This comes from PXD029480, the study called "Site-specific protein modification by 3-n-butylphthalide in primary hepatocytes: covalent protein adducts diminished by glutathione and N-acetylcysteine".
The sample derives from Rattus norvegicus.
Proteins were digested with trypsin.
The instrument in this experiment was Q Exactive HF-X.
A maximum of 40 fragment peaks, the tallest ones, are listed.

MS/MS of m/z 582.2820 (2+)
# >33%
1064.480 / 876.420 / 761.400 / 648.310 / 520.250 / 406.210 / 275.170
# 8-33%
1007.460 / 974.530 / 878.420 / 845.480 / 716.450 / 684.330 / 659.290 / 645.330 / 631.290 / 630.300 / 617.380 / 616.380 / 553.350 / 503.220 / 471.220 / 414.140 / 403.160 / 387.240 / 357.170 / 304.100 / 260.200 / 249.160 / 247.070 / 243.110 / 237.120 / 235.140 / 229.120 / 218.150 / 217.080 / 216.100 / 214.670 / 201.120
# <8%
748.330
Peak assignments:
- y2 +AK, 218.150
- y3 +G, 275.170
- y4 +M, 406.210
- y5 +N, 520.250
- y6 +Q, 648.310
- y7 +L, 761.400
- y8 +D, 876.420
- y9 +M, 1007.460
- y10 +G, 1064.480
- b4, 403.160
- y2-NH3, 201.120
- y6-NH3, 631.290
- QN internal, 243.110
- DLQN internal, 471.220
Ranked matches:
1. VGMDLQNMGAK, probability 99%
Precursor error: +1.7 ppm | Bond coverage: 9 of 10 | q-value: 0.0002 | Source protein: Hydroxyacid-oxoacid transhydrogenase, mitochondrial (Adhfe1, Q4QQW3) | Protein positions: 64-74 | Taxon: Rattus norvegicus | Observed mass: 1162.549 Da | Specificity: one end was not made by the enzyme